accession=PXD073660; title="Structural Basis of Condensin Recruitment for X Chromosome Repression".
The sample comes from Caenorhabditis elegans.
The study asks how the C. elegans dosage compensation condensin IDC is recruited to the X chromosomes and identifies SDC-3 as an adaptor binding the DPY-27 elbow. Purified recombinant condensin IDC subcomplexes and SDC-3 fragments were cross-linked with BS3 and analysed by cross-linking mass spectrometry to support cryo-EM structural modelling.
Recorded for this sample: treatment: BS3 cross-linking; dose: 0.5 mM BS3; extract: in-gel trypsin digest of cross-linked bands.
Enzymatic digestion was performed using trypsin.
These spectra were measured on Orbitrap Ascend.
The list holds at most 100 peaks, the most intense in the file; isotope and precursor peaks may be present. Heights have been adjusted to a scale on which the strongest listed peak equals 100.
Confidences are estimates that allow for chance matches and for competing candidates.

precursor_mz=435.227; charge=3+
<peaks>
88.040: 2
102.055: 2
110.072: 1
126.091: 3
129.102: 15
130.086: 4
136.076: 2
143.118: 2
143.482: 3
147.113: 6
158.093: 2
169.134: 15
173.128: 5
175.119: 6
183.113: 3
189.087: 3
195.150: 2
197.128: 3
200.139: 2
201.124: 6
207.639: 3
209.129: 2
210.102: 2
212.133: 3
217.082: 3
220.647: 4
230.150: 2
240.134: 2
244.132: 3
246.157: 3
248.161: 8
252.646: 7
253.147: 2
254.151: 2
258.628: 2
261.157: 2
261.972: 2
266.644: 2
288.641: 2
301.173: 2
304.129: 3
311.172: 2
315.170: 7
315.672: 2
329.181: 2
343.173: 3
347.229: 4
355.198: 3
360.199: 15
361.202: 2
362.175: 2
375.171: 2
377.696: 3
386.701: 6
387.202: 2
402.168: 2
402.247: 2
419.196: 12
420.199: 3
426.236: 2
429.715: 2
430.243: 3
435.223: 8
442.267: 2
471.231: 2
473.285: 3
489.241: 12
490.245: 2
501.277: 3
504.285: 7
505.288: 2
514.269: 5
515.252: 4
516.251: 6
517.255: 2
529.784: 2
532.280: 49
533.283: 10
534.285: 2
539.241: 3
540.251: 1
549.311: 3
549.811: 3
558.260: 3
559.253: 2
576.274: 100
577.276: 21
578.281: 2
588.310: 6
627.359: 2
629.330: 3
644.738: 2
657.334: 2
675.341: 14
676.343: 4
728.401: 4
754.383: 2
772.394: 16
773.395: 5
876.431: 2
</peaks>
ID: [+42.0106]-KTM[+15.9949]IPVSENAR
Estimated probability: 0.25
Close rivals: none of these, 0.75
Neutral mass: 1302.659 Da
Peak annotations:
| m/z | ion |
|---|---|
| 175.119 | y1 |
| 246.157 | y2 |
| 360.199 | y3 |
| 489.241 | y4 |
| 576.274 | y5 |
| 288.641 | y5++ |
| 675.341 | y6 |
| 772.394 | y7 |
| 386.701 | y7++ |
| 419.196 | b3 |
| 210.102 | b3++ |
| 532.280 | b4 |
| 266.644 | b4++ |
| 629.330 | b5 |
| 315.170 | b5++ |
| 728.401 | b6 |
| 158.093 | y1-NH3 |
| 343.173 | y3-NH3 |
| 471.231 | y4-H2O |
| 558.260 | y5-H2O |
| 559.253 | y5-NH3 |
| 657.334 | y6-H2O |
| 754.383 | y7-H2O |
| 377.696 | y7-H2O++ |
| 355.198 | b3-CH4SO |
| 402.168 | b3-NH3 |
| 514.269 | b4-H2O |
| 515.252 | b4-NH3 |
| 143.118 | a1 |
| 504.285 | a4 |
| 169.134 | PV-CO internal |
| 189.087 | SE-CO internal |
| 197.128 | PV internal |
| 217.082 | SE internal |
| 362.175 | TM[+15.9949]I internal |
| 102.055 | Imm-E |
| 315.672 | b5++ 13C |
| 361.202 | y3 13C |
| 387.202 | y7++ 13C |
| 420.199 | b3 13C |
| 490.245 | y4 13C |
| 505.288 | a4 13C |
| 533.283 | b4 13C |
| 534.285 | b4 13C2 |
| 577.276 | y5 13C |
| 578.281 | y5 13C2 |
| 676.343 | y6 13C |
| 773.395 | y7 13C |